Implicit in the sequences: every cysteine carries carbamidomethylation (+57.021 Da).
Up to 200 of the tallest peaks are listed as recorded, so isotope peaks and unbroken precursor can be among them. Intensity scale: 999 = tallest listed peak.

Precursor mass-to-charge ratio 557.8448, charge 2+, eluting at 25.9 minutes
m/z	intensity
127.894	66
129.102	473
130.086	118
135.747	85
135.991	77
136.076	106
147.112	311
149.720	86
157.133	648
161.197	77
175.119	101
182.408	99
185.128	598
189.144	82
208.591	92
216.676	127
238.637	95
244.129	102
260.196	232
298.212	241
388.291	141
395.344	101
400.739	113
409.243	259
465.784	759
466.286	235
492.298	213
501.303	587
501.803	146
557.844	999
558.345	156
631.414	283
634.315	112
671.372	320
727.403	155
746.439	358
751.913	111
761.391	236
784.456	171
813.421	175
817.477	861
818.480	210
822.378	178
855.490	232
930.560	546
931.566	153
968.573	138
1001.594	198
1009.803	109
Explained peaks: 147.112 -> y1+, 260.196 -> y2+, 388.291 -> y3+, 631.414 -> y5+, 746.439 -> y6+, 817.477 -> y7+, 409.243 -> y7++, 930.560 -> y8+, 465.784 -> y8++, 1001.594 -> y9+, 501.303 -> y9++, 185.128 -> b2+, 298.212 -> b3+, 727.403 -> b7+, 855.490 -> b8+, 968.573 -> b9+, 129.102 -> y1-H2O+, 130.086 -> y1-NH3+, 492.298 -> y9-H2O++, 157.133 -> a2+, 557.844 -> precursor++, 244.129 -> internal DK, 466.286 -> y8++ isotope, 501.803 -> y9++ isotope, 558.345 -> precursor++ isotope, 818.480 -> y7+ isotope, 931.566 -> y8+ isotope
Best hit: LALADKDKLK
P(correct): 99%
Monoisotopic mass: 1113.6758 Da; Precursor error: -0.6 ppm; Backbone bonds with an ion: 8 of 9; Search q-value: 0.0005; Precursor neutral mass: 1113.675 Da; Residues the ladder does not order: K6-D7

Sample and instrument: enzyme=trypsin. MS used: Orbitrap Fusion.